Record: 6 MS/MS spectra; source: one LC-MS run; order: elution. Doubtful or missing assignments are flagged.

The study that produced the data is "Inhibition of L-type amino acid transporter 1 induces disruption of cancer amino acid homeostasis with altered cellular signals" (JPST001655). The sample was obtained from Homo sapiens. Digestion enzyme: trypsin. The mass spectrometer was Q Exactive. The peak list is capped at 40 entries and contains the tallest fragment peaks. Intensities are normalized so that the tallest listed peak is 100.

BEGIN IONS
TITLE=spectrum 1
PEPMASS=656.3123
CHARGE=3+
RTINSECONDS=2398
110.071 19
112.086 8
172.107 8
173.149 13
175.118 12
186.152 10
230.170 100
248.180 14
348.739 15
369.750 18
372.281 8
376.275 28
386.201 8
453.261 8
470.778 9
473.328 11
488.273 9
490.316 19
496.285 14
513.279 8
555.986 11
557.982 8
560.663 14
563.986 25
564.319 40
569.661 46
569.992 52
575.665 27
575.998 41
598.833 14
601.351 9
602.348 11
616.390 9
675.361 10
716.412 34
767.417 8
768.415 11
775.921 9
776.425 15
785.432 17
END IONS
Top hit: [TMT6plex]-M[Oxidation]LRRS[Phospho]DS[Phospho]PENK[TMT6plex] [0.90]
Chemical formula: C69[13C]8H135N21[15N]2O30P2S
Cleavages seen: 3 of 10
Taxon: Homo sapiens
Identified fragments:
m/z 230.170: cleaved tag
m/z 716.412: y_4
m/z 376.275: y_1
m/z 490.316: y_2
m/z 785.432: y_5-H3PO4
m/z 601.351: y_3-H2O
m/z 112.086: immonium R-NH3

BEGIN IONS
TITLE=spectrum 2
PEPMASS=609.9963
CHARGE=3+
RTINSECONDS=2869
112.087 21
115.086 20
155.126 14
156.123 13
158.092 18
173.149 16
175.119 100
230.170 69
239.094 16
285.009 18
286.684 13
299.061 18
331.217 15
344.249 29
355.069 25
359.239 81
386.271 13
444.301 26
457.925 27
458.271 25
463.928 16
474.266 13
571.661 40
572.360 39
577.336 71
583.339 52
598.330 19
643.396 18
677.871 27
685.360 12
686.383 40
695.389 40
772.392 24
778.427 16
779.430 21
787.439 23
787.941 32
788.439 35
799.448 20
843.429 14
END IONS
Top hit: [TMT6plex]-RESVS[Phospho]K[TMT6plex]EDLAR [0.60] / [TMT6plex]-RES[Phospho]VSK[TMT6plex]EDLAR [0.30]
The peaks do not settle the modification site.
Taxon: Homo sapiens
Identified fragments under the best match:
m/z 175.119: y_1
m/z 359.239: y_3
m/z 577.336: precursor-H3PO4³⁺
m/z 230.170: cleaved tag
m/z 686.383: b_8-H3PO4²⁺
m/z 112.087: immonium R-NH3
m/z 158.092: y_1-NH3
m/z 474.266: y_4
m/z 386.271: b_1

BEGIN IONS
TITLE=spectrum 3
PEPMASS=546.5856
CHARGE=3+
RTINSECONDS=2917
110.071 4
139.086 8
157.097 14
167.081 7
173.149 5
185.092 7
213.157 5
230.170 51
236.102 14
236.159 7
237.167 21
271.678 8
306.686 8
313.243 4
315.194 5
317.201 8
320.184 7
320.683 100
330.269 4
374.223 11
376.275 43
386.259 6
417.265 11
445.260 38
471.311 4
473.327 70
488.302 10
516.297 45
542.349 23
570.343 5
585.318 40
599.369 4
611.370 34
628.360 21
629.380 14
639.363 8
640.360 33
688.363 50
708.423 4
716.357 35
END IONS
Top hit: [TMT6plex]-SGAAS[Phospho]MPSS[Phospho]PK[TMT6plex] [0.98]
Chemical formula: C57[13C]8H112N14[15N]2O26P2S
Cleavages seen: 6 of 10
Taxon: Homo sapiens
Identified fragments:
m/z 473.327: y_2
m/z 230.170: cleaved tag
m/z 516.297: b_4
m/z 376.275: y_1
m/z 585.318: b_5-H3PO4
m/z 445.260: b_3
m/z 716.357: b_6-H3PO4
m/z 542.349: y_3-H3PO4
m/z 237.167: y_2²⁺
m/z 629.380: y_4-H3PO4
m/z 157.097: int PS-CO
m/z 417.265: a_3
m/z 374.223: b_2
m/z 488.302: a_4
m/z 271.678: y_3-H3PO4²⁺
m/z 317.201: b_1
m/z 167.081: int PS-H2O
m/z 185.092: int PS
m/z 315.194: y_4-H3PO4²⁺

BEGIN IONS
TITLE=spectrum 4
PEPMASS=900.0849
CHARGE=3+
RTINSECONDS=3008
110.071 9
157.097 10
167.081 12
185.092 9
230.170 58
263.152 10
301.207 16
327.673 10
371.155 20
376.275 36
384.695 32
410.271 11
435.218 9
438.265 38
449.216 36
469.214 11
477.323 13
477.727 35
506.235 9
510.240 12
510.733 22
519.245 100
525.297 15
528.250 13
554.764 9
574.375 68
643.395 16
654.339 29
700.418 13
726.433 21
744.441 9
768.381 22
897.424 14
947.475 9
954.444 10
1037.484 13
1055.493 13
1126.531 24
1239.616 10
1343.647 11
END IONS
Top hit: [TMT6plex]-AHSENEGTALPSADSC[Carbamidomethyl]TS[Phospho]PTK[TMT6plex] [0.95]
Chemical formula: C102[13C]8H179N28[15N]2O44PS
Cleavages seen: 13 of 20
Taxon: Homo sapiens
Identified fragments:
m/z 519.245: b_8-H2O²⁺
m/z 574.375: y_3
m/z 230.170: cleaved tag
m/z 438.265: b_2
m/z 449.216: b_6²⁺
m/z 376.275: y_1
m/z 477.727: b_7²⁺
m/z 384.695: b_5²⁺
m/z 654.339: b_4
m/z 1126.531: b_9
m/z 768.381: b_5
m/z 371.155: int PSAD
m/z 301.207: b_1
m/z 643.395: y_4-H3PO4
m/z 525.297: b_3
m/z 897.424: b_6
m/z 528.250: b_8²⁺
m/z 1055.493: b_8
m/z 1037.484: b_8-H2O
m/z 477.323: y_2
m/z 167.081: int PS-H2O
m/z 469.214: b_7-NH3²⁺
m/z 410.271: a_2
m/z 1239.616: b_10
m/z 327.673: b_4²⁺
m/z 954.444: b_7
m/z 157.097: int PS-CO
m/z 263.152: b_3²⁺
m/z 185.092: int PS
m/z 554.764: b_9-H2O²⁺
m/z 110.071: immonium H
m/z 744.441: y_5-H3PO4

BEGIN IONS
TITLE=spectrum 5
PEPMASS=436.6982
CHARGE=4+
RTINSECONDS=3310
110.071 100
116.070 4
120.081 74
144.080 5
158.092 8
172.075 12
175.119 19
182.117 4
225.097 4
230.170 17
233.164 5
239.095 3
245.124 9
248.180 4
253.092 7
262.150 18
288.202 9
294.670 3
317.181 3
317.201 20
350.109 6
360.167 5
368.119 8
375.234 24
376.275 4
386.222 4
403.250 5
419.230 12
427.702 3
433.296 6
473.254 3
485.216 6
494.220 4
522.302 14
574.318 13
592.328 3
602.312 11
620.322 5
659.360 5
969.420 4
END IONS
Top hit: [TMT6plex]-SS[Phospho]SFHDDHFLSR [0.55] / [TMT6plex]-SSS[Phospho]FHDDHFLSR [0.40] / [TMT6plex]-S[Phospho]SSFHDDHFLSR [0.05]
The peaks do not settle the modification site.
Taxon: Homo sapiens
Identified fragments under the best match:
m/z 110.071: immonium H
m/z 120.081: immonium F
m/z 375.234: y_3
m/z 317.201: b_1
m/z 175.119: y_1
m/z 262.150: y_2
m/z 230.170: cleaved tag
m/z 522.302: y_4
m/z 245.124: y_2-NH3
m/z 368.119: int HDD
m/z 158.092: y_1-NH3
m/z 253.092: int HD
m/z 620.322: b_4-H3PO4
m/z 659.360: y_5
m/z 225.097: int HD-CO
m/z 494.220: b_7-H3PO4²⁺
m/z 386.222: b_2-H3PO4
m/z 473.254: b_3-H3PO4

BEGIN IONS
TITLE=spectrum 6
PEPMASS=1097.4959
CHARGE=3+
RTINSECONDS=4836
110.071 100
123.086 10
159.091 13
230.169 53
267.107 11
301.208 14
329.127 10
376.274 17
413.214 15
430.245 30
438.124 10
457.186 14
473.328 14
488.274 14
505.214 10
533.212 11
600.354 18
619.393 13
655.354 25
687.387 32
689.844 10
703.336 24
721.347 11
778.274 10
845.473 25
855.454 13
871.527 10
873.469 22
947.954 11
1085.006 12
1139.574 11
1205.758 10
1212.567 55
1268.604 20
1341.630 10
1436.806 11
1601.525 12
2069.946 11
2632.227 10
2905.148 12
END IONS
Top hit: [TMT6plex]-AELGSWSS[Phospho]QEHLEWEPAC[Carbamidomethyl]QTPQPSAR [0.60] / [TMT6plex]-AELGSWS[Phospho]SQEHLEWEPAC[Carbamidomethyl]QTPQPSAR [0.30]
The peaks do not settle the modification site.
Taxon: Homo sapiens
Identified fragments under the best match:
m/z 110.071: immonium H
m/z 1212.567: y_11
m/z 230.169: cleaved tag
m/z 687.387: b_5
m/z 430.245: b_2
m/z 845.473: a_6
m/z 655.354: y_6
m/z 873.469: b_6
m/z 600.354: b_4
m/z 413.214: y_4-NH3
m/z 457.186: int PAC[Carbamidomethyl]Q
m/z 301.208: b_1
m/z 159.091: immonium W
m/z 855.454: b_6-H2O
m/z 267.107: int EH
m/z 1341.630: y_12
m/z 329.127: int PAC[Carbamidomethyl]